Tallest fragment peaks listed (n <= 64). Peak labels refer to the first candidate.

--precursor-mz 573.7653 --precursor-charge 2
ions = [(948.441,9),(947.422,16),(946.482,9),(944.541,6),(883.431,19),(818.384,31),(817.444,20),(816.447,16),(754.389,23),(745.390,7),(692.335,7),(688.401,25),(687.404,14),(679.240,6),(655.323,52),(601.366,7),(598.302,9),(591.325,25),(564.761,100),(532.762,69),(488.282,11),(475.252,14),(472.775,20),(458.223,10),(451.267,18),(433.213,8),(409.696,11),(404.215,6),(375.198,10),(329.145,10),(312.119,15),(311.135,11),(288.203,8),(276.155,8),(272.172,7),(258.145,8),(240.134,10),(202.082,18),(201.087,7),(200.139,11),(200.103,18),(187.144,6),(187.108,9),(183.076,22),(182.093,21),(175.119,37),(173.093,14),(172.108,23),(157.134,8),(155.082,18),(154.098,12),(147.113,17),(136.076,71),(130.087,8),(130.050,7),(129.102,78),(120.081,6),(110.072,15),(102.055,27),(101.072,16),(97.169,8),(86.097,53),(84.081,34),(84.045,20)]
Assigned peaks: y1+ = 175.119, y2+ = 288.203, y3+ = 451.267, y4+ = 598.302, y5+ = 655.323, y6+ = 818.384, y6++ = 409.696, y7+ = 947.422, b2+ = 200.103, b3+ = 329.145, y5-CH4SO+ = 591.325, y6-CH4SO+ = 754.389, y7-CH4SO+ = 883.431, b2-H2O+ = 182.093, b2-NH3+ = 183.076, b3-H2O+ = 311.135, b3-NH3+ = 312.119, b6-NH3+ = 679.240, a1+ = 101.072, a2+ = 172.108, prec-H2O++ = 564.761, int AE-CO = 173.093, int AE = 201.087, imm(E-H2O) = 84.045, imm(L/I) = 86.097, imm(E) = 102.055, imm(Y) = 136.076
First choice: QAEYGM(ox)YIR
Posterior probability: 0.99
Modified residues: oxidation on M6
Matched intensity: 55%
Bond coverage: 7 of 8
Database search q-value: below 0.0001
Residues whose order the peaks leave open: Q1-A2

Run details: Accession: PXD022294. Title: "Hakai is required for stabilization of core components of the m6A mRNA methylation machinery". The sample was obtained from Drosophila melanogaster. Sample conditions: strain: S2R+; material: cells; genotype: control knockdown (lacZ dsRNA). Digestion of the proteins employed trypsin. MS instrument: Q Exactive Plus | fragmentation: HCD.